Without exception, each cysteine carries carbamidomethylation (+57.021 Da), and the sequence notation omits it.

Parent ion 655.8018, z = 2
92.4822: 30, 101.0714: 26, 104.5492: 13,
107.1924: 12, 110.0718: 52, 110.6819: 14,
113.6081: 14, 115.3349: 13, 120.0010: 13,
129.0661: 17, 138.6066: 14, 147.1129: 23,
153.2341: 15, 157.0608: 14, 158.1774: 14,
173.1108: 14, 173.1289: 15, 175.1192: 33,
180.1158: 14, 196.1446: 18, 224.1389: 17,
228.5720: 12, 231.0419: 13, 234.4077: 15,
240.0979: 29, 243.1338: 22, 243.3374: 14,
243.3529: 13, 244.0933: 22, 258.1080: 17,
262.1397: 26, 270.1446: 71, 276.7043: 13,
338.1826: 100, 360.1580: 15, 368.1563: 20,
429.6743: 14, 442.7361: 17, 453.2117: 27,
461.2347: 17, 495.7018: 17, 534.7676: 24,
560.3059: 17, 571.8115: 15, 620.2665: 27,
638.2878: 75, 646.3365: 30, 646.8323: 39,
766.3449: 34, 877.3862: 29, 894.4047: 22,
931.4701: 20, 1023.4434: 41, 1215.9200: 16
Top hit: SSIEQQGQDYR (prob. 99%)
Formula: C53H83N17O22 | Matched intensity: 39% | Cleavages seen: 7 of 10 | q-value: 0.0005 | Protein's organism: Dicentrarchus labrax | Residues whose order the peaks leave open: S1-I3, G7-Q8
Labelled peaks: 101.07 (Q immonium), 157.06 (b2-H2O), 175.12 (y1), 270.14 (b3-H2O), 338.18 (y2), 453.21 (y3), 620.27 (y5-H2O), 638.29 (y5), 766.34 (y6), 877.39 (y7-NH3), 894.40 (y7), 1023.44 (y8)

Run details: Species sampled: Dicentrarchus labrax. Sample details: material: liver; time: 85 days of feeding. Digestion protease: trypsin. The spectra were recorded on Q Exactive.